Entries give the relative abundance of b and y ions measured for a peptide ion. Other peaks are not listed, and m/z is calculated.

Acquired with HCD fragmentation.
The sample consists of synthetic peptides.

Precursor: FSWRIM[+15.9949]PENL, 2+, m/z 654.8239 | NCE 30
BEGIN PEAKS
132.1019 500 y_1
235.1077 1100 b_2
246.1448 2100 y_2
419.2074 1400 b_6++
467.7338 300 b_7++
472.2402 4099 y_4
532.2551 400 b_8++
577.2881 1000 b_4
589.2766 700 b_9++
619.2756 300 y_5
690.3722 1300 b_5
837.4076 10000 b_6
888.4608 300 y_7
1063.5029 2100 b_8
1074.5400 500 y_8
1177.5459 700 b_9
END PEAKS

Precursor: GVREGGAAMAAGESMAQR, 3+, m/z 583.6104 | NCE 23
BEGIN PEAKS
175.1190 1000 y_1
303.1775 1000 y_2
349.6826 500 b_8++
374.2146 1500 y_3
415.2029 3101 b_9++
425.1978 1000 y_8++
450.7214 6299 b_10++
460.7164 1400 y_9++
486.2400 2100 b_11++
505.2551 2000 y_4
514.7507 1100 b_12++
526.2366 500 y_10++
561.7552 500 y_11++
579.2720 1000 b_13++
592.2872 4299 y_5
622.7880 400 b_14++
627.3209 400 b_7
698.3580 3799 b_8
721.3298 2100 y_6
778.3512 10000 y_7
829.3985 2400 b_9
849.3883 4399 y_8
900.4356 2500 b_10
920.4254 2100 y_9
971.4727 500 b_11
1028.4941 500 b_12
END PEAKS

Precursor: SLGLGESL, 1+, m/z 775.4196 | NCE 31
BEGIN PEAKS
132.1019 500 y_1
201.1234 3201 b_2
219.1339 3401 y_2
258.1448 10000 b_3
348.1765 400 y_3
371.2289 1100 b_4
405.1980 800 y_4
428.2504 800 b_5
518.2820 600 y_5
557.2930 2100 b_6
575.3035 1100 y_6
644.3250 500 b_7
688.3876 200 y_7
END PEAKS